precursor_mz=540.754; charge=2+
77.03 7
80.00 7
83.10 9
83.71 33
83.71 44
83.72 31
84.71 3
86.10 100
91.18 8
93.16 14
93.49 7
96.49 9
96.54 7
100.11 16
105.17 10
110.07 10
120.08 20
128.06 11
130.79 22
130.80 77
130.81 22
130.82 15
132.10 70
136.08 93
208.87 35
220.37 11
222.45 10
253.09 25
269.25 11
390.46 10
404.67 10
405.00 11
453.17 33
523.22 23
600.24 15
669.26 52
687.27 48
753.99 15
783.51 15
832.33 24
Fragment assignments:
86.10 → L/I immonium
110.07 → H immonium
120.08 → F immonium
132.10 → y1
136.08 → Y immonium
253.09 → b2
453.17 → b4
600.24 → b5
669.26 → b6-H2O
687.27 → b6
832.33 → b7-H2O
Best candidate: DHAEFSYVL 0.99
Modified residues: none
Chemical formula: C50H69N11O16
Theoretical neutral mass: 1079.4924 Da
Bond coverage: 5 of 8
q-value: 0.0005
Source protein: Focadhesin (FOCAD, Q5VW36)
Location: 77-85
Species: Homo sapiens
Neutral mass: 1079.493 Da

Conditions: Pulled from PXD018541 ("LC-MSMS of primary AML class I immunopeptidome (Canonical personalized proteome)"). The sample under study is from Homo sapiens. Recorded for this sample: material: leukemic blasts; clinical group: acute myeloid leukemia; extract: MHC class I peptides. Undigested sample; no protease applied. Mass spectrometer used: Q Exactive HF.